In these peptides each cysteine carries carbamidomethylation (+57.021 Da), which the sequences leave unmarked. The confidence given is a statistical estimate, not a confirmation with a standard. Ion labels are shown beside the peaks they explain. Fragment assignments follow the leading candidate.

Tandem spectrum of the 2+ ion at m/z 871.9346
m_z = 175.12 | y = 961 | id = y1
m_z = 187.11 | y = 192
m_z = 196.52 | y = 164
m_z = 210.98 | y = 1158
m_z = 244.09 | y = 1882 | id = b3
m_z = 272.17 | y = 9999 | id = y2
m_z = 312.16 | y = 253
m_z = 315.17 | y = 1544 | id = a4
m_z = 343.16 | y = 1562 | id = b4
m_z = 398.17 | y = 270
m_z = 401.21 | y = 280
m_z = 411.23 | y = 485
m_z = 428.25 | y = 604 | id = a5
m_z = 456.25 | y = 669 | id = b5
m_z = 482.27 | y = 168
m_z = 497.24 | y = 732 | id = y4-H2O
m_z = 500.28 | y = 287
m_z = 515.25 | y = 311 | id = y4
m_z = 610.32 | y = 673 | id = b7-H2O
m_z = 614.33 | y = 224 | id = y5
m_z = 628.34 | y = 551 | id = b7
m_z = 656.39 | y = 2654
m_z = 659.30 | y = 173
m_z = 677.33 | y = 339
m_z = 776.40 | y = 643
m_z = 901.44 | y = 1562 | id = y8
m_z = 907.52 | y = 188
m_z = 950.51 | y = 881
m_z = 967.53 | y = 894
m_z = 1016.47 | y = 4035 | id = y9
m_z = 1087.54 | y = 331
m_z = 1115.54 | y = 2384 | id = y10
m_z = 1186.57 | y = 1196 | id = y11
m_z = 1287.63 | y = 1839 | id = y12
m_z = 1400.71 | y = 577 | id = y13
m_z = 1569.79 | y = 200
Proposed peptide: AGDVITAVN(+0.98)GETVQDPR 99%
Molecular formula: C72H119N21O29 | Theoretical neutral mass: 1741.8483 Da | Share of listed intensity explained: 77% | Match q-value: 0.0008 | Protein match: Probable periplasmic serine endoprotease DegP-like (htrA, P0C114) | Residues: 353-369 | Precursor neutral mass: 1741.855 Da | Residues the ladder does not order: A1-D3, G10-T12, Q14-D15

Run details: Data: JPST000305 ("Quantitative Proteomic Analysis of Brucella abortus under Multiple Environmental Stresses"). Sample organism: Brucella abortus. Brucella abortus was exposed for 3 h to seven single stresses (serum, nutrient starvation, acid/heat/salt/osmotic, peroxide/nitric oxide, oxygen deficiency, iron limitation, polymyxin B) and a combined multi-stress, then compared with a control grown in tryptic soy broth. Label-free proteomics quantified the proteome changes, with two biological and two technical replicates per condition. The protease here was trypsin. Instrument = Q Exactive.